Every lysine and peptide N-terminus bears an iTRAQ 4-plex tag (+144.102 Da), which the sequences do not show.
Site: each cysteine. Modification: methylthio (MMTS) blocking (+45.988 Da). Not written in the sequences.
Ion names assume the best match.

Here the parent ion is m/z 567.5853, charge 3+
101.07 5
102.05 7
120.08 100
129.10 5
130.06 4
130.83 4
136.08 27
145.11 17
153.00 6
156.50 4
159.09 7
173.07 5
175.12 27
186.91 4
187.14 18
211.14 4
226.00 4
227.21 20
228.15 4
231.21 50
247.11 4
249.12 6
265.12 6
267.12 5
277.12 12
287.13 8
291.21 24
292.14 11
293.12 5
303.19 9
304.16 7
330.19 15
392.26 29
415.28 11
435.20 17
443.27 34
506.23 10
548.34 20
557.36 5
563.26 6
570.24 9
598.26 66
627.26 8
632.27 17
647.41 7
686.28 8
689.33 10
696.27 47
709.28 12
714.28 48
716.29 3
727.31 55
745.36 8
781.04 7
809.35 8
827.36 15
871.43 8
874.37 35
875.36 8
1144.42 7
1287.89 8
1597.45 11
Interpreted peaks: 102.05 [imm E], 120.08 [imm F], 136.08 [imm Y], 145.11 [intact tag], 175.12 [y1], 249.12 [int FE-CO], 277.12 [int FE], 287.13 [y2-NH3], 292.14 [b1], 304.16 [y2], 435.20 [y3], 506.23 [b3-CH4SO], 563.26 [b4-CH4SO], 570.24 [b3], 598.26 [y4], 627.26 [b4], 696.27 [b5-H2O], 714.28 [b5], 727.31 [y5], 809.35 [b6-H2O], 827.36 [b6], 874.37 [y6]
Leading candidate: M[+15.9949]YDGSLFEYMER
ID confidence: 0.99
Chemical formula: C72[13C]3H109N16[15N]O24S2 | Error: -0.2 ppm | Observed mass: 1699.734 Da

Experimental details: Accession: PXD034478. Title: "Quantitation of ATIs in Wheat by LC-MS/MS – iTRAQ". Species in the dataset: Triticum aestivum and Triticum turgidum subsp. durum. Flour extracted with 50% 1-propanol/Tris/DTT (total extractable protein), acetone precipitation, trypsin digestion, iTRAQ 4-plex labelling, high-pH RP fractionation into 12 fractions, nanoLC on PepMap C18 with Q Exactive HF DDA. Conditions of this sample: material: wholemeal flour (grain); extract: total extractable protein (50% 1-propanol, Tris-HCl, DTT), tryptic peptides; itraq mix: control cultivar (114, 116) and ATI-silenced line (115, 117). The proteins underwent trypsin digestion. Measured on Q Exactive HF.